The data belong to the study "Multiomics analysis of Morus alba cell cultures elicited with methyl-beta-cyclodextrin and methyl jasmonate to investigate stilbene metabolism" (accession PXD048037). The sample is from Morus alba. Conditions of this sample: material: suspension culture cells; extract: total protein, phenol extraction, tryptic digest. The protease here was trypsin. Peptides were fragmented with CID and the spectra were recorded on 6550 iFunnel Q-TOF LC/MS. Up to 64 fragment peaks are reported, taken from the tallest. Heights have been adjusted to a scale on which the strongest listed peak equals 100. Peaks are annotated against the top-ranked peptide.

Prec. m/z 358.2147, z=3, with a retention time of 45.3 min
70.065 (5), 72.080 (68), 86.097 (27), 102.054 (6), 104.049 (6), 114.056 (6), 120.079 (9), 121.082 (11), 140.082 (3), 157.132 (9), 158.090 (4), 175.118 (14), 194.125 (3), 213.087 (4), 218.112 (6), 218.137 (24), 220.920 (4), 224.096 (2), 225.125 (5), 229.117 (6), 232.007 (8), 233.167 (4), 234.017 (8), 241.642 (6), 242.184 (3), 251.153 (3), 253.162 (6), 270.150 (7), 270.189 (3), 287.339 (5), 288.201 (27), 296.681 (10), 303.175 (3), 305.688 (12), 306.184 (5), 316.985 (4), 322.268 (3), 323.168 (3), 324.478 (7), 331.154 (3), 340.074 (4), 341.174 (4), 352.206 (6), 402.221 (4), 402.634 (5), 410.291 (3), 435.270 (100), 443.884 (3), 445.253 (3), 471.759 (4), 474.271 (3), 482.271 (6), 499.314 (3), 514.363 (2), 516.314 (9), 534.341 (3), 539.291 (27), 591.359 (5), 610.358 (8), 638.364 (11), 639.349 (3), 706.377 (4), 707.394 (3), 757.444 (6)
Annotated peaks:
175.118,y1
288.201,y2
435.270,y3
218.137,y3++
534.341,y4
591.359,y5
706.377,y6
402.221,y7++
270.189,b2
482.271,b4
241.642,b4++
539.291,b5
270.150,b5++
638.364,b6
158.090,y1-NH3
471.759,y8-NH3++
253.162,b2-NH3
352.206,precursor-H2O+++
213.087,PD internal
70.065,P immonium
72.080,V immonium
86.097,L/I immonium
120.079,F immonium
First choice: IRPDGVFIR (99%)
Precursor error: +3.1 ppm
Stretches of unproven order: I1-R2